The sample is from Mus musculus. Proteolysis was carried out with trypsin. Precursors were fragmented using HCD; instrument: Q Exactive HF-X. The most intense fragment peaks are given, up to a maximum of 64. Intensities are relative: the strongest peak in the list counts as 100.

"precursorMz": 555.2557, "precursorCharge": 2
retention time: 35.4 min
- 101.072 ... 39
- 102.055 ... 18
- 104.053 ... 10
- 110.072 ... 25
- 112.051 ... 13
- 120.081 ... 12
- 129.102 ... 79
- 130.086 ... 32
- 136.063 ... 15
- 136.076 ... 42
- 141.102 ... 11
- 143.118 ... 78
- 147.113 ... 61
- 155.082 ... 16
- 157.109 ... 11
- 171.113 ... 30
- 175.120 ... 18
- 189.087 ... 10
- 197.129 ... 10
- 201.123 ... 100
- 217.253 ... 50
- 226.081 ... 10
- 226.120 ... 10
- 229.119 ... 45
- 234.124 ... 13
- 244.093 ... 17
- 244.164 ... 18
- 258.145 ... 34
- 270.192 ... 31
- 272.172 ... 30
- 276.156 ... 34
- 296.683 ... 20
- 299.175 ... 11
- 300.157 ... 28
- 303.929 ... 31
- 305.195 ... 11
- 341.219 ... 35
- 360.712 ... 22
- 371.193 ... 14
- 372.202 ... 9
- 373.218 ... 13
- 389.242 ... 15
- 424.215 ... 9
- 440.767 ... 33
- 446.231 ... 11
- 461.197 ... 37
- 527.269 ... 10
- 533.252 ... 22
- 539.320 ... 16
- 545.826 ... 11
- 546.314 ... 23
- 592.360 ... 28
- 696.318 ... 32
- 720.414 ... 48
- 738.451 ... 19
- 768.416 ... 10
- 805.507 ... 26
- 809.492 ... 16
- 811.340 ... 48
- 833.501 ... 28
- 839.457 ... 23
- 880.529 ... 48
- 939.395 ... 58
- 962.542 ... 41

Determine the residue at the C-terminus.
Residue: arginine (R).

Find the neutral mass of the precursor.
It is 1108.497 Da, since (m/z − 1.00728) × 2 gives that value.

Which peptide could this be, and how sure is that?
  AVQDYC(+57.02)TPR | 99%

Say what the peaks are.
imm. Q 101.072, imm. Y 136.076, a2 143.118, y1-H2O 157.109, b2 171.113, y1 175.120, y2 272.172, b3 299.175, y3 373.218, y7-H2O(2+) 461.197, y4 533.252, y5 696.318, y6 811.340, y7 939.395
Further peaks fit a co-eluting peptide: RLPPQQIEK, 2+, precursor 554.83. Ions: y1 147.113, b2 270.192, y2 276.156, y3 389.242, b5 592.360, b6 720.414, b7 833.501, b8 962.542